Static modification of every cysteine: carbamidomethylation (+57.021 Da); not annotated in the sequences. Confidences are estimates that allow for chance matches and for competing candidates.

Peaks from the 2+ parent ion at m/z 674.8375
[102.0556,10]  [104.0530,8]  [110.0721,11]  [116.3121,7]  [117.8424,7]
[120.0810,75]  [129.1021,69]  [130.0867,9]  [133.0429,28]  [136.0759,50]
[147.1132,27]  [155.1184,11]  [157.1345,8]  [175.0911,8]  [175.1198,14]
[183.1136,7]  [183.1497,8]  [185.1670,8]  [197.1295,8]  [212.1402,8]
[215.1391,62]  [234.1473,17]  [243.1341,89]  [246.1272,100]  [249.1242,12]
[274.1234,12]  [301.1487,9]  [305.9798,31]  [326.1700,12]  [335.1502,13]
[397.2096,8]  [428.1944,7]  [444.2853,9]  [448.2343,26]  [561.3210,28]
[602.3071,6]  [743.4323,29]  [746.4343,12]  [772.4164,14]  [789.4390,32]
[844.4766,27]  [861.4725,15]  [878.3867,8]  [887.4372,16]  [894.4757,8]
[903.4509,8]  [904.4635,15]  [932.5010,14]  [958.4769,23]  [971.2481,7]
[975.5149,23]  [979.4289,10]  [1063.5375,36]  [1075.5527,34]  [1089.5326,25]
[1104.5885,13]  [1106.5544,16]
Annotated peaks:
175.12: y(1)
335.15: y(2)
448.23: y(3)
561.32: y(4)
789.44: y(6)
904.46: y(7)
975.51: y(8)
1106.55: y(9)
243.13: b(2)
772.42: y(6)-NH3
887.44: y(7)-NH3
958.48: y(8)-NH3
1089.53: y(9)-NH3
215.14: a(2)
102.06: E immonium
104.05: M immonium
133.04: C(cam) immonium
Sequence: IEMADGK[Carbamyl]ILCR (fairly high)
Modifications: carbamylation on K7; Molecular formula: C55H97N17O18S2; Backbone bonds with an ion: 8 of 10; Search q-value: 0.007; Protein: Spore coat protein (sipL, Q181G7); Protein positions: 51-61; Precursor neutral mass: 1347.660 Da; Residues whose order the peaks leave open: I1-E2, G6-K7

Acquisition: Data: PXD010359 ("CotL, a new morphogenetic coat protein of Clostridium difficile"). Organism: Clostridioides difficile 630. Conditions of this sample: strain: 630; material: spores; extract: total spore proteins, urea 8 M. Digestion enzyme: trypsin. Data were collected with HCD fragmentation on Q Exactive HF.